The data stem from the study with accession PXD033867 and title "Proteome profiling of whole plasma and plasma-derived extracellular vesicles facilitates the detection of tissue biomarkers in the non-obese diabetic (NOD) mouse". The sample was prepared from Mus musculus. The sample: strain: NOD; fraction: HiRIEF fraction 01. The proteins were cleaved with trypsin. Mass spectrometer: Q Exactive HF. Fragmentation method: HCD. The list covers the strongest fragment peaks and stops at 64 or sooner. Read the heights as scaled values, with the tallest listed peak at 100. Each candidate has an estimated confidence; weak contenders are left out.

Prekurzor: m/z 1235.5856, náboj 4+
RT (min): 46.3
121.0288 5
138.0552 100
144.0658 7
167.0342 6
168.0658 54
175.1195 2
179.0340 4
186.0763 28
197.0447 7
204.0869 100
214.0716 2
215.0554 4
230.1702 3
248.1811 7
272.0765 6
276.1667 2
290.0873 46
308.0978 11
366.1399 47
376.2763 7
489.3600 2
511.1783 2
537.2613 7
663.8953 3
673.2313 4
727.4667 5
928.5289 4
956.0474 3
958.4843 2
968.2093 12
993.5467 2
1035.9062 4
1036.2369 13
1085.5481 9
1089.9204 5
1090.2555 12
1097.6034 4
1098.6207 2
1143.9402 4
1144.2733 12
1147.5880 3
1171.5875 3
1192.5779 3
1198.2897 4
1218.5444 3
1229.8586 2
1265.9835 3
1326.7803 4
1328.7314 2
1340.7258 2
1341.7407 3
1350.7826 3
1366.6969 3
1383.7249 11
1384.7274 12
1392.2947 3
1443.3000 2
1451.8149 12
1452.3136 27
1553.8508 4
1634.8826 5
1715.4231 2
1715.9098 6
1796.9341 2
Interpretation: not identified
Precursor neutral mass: 4938.313 Da